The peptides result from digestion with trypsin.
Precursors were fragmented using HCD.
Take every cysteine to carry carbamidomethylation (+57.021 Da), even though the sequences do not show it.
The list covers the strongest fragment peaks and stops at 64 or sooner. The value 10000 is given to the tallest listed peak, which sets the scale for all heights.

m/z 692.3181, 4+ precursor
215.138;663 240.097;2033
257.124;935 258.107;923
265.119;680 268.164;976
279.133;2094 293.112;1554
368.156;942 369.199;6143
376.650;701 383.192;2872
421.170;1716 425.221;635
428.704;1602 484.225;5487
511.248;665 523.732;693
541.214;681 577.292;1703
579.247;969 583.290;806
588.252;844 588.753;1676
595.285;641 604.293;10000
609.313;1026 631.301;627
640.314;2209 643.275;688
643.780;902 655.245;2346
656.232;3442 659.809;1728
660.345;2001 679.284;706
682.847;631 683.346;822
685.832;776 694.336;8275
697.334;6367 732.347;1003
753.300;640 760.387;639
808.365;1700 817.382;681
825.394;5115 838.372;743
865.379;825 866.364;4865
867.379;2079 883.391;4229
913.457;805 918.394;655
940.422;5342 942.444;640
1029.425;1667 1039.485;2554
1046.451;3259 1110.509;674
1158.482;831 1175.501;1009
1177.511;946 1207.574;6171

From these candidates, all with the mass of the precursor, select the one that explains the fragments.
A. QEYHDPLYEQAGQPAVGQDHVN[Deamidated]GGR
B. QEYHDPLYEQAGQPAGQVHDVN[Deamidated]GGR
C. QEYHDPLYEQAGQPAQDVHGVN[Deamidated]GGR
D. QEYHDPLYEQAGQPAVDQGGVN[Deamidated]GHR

D - QEYHDPLYEQAGQPAVDQGGVN[Deamidated]GHR. Ion types: b and y; matched: 15 for A, 13 for B, 14 for C and 20 for D.

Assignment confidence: 0.99
Fragment ions:
mz,ion
240.097,b2-18
257.124,internal QAG
258.107,b2
265.119,internal EY-28
268.164,internal PAV
293.112,internal EY
369.199,y3
376.650,b6-18(2+)
383.192,internal PAVD
421.170,b3
484.225,y4
511.248,y10-18(2+)
523.732,b8(2+)
579.247,b9-18(2+)
583.290,y5
588.252,b9(2+)
595.285,y12-18(2+)
604.293,y12(2+)
640.314,y6
643.275,b10-18(2+)
643.780,b10-18(2+) isotope
655.245,b5-18
656.232,b5-17
659.809,y13-17(2+)
679.284,b11-17(2+)
697.334,y7
732.347,y15(2+)
808.365,y8-17
825.394,y8
865.379,b7-18
866.364,b7-17
883.391,b7
940.422,y9
942.444,y18(2+)
1029.425,b8-17
1039.485,y10
1046.451,b8
1110.509,y11
1158.482,b9-17
1175.501,b9
1207.574,y12